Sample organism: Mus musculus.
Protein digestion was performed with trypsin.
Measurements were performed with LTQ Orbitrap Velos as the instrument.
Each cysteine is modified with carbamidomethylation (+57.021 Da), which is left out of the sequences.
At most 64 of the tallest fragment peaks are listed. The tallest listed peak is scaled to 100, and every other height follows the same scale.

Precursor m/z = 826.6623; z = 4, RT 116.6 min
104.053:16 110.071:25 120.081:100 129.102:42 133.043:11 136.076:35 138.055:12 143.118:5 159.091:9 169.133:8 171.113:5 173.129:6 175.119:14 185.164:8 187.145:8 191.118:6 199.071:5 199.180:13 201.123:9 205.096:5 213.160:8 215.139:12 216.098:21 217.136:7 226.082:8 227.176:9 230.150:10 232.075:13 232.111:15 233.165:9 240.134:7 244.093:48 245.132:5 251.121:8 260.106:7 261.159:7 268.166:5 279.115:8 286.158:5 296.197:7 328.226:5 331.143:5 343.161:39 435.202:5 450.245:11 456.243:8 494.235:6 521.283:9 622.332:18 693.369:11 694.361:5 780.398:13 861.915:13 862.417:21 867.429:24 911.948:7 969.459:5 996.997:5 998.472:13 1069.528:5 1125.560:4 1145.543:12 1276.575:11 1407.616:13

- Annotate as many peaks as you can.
  y1+ +R 175.12, y3+ +FQ 450.25, y4+ +A 521.28, y5+ +T 622.33, y6+ +A 693.37, y7+ +S 780.40, y8+ +S 867.43, y9+ +M 998.47, y10+ +F 1145.54, y11+ +M 1276.58, y12+ +M 1407.62, b2+ +NE 244.09, b3+ +V 343.16, b4+ +L 456.24, b2-H2O+ 226.08, a2+ 216.10, int VL-CO 185.16, int TI-CO 187.15, int II-CO 199.18, int VL 213.16, int TI 215.14, int LM-CO 217.14, int II 227.18, int TK 230.15, int LM 245.13, int MF-CO 251.12, int MF 279.12, immonium M 104.05, immonium F 120.08, immonium Y 136.08

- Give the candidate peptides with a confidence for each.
  NEVLMAFTSYATIILTKMMFMSSATAFQR, firm, 99%